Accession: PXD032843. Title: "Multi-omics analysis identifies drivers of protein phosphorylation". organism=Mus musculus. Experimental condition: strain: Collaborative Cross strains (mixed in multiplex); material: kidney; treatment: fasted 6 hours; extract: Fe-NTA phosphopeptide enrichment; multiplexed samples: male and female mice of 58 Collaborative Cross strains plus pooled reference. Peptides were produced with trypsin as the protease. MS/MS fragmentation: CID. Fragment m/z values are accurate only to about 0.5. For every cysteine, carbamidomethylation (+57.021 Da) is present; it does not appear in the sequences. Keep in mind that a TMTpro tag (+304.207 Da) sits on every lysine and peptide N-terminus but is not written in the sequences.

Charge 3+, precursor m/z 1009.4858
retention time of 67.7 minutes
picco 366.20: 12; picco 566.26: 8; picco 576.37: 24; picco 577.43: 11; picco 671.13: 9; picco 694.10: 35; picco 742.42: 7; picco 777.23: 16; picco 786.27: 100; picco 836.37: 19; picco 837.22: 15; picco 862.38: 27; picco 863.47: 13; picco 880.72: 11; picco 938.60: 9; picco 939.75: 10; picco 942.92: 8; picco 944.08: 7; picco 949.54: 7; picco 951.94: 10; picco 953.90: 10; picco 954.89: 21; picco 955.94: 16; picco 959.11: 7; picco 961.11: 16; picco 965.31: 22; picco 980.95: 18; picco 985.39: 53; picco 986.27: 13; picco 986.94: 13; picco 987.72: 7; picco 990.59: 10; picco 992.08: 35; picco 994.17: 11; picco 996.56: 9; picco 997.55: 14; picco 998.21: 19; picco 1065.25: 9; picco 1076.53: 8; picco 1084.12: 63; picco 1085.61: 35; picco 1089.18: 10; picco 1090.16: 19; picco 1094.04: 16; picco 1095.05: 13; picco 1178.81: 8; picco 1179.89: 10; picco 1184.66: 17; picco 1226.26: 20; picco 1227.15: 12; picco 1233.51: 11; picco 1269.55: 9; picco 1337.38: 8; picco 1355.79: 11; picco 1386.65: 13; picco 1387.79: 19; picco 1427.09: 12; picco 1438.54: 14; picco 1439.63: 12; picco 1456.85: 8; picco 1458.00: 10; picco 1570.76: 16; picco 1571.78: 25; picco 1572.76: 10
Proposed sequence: PSSPS[Phospho]PM[Oxidation]PSSTPSPSLNLGSTEEAIR (0.60) / PSS[Phospho]PSPM[Oxidation]PSSTPSPSLNLGSTEEAIR (0.10) / something else (0.30)
These differ only in where the modification sits.
Precursor neutral mass: 3025.436 Da
Marked peaks for the first candidate: 862.38 (y8) | 1386.65 (y13) | 694.10 (y13^2) | 1570.76 (y15) | 786.27 (y15^2) | 836.37 (y16^2) | 1094.04 (y21^2) | 1226.26 (y23^2) | 1269.55 (y24^2) | 576.37 (b3) | 1427.09 (b25^2) | 1184.66 (y11-H2O) | 742.42 (b5-H3PO4) | 1337.38 (b10-H2O) | 1438.54 (b11-H2O) | 577.43 (b3+i) | 863.47 (y8+i) | 1439.63 (b11-H2O+i)